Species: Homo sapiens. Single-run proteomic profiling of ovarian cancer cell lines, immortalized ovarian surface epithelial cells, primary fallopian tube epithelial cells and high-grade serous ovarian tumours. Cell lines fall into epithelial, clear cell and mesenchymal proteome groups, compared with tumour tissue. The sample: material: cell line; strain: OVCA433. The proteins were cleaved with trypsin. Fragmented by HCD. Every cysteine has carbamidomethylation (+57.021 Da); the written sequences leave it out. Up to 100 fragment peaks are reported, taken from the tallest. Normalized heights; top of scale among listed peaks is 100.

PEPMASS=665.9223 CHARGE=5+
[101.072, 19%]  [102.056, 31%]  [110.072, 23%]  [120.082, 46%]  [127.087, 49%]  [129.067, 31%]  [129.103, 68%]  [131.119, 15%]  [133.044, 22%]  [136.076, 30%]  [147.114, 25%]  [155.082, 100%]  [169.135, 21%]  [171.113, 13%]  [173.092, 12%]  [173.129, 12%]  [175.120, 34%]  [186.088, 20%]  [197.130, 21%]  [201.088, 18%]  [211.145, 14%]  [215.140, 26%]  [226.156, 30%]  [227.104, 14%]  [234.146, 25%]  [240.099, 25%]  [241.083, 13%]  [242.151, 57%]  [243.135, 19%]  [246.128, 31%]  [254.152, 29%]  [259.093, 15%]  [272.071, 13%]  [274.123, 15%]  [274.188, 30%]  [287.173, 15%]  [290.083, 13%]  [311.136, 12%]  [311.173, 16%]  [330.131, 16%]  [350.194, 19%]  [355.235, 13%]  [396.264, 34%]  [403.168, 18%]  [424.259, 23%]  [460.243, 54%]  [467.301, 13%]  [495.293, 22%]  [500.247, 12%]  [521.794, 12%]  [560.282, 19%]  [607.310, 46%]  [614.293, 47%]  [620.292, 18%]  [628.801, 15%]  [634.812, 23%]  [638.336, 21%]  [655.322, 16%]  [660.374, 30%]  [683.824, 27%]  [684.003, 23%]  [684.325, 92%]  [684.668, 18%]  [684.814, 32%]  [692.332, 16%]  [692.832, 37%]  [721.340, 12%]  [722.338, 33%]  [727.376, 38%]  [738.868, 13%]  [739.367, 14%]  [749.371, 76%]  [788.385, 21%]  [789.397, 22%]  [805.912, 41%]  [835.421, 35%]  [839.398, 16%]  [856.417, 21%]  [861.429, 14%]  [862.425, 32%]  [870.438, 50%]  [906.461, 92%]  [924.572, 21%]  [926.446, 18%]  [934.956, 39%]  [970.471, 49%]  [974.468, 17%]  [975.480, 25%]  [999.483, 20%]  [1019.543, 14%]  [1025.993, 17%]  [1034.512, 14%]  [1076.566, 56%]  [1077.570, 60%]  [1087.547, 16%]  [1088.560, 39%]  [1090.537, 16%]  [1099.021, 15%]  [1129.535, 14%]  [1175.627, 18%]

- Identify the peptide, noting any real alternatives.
  #1 GQNKDALECLEQAEEIIQQEHSDKEEVR [very high, 99%]

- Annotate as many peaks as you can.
  y(11)-NH3²⁺	684.325
y(12)²⁺	749.371
y(14)²⁺	870.438
y(16)²⁺	970.471
b(6)	614.293
y(13)²⁺	805.912
y(15)²⁺	934.956
b(7)	727.376
y(11)²⁺	692.832
y(1)	175.120
b(12)-H2O²⁺	684.814
y(7)	862.425
imm E	102.056
y(5)	660.374
y(2)	274.188
y(11)-H2O²⁺	683.824
imm H	110.072
imm C(cam)	133.044
b(8)	856.417
b(2)	186.088
y(8)	999.483
imm Q	101.072
y(15)-NH3²⁺	926.446
y(10)-NH3²⁺	620.292
int. LEC	403.168
y(17)-NH3²⁺	1025.993
int. AEE	330.131
b(8)-NH3	839.398
b(19)-H2O²⁺	1090.537
y(10)²⁺	628.801
y(18)²⁺	1099.021
y(17)²⁺	1034.512
b(10)	1129.535
y(14)-H2O²⁺	861.429
int. IIQ	355.235
y(8)²⁺	500.247

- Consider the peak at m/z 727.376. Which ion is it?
  The m/z 727.376 peak is b(7), meaning the first 7 residues (GQNKDAL), charge 1+.

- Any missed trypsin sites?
  2; cleavage was missed after K4 and K24.

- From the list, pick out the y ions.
  y1, y2, y5, y7, y8, y10, y11, y12, y13, y14, y15, y16, y17 and y18.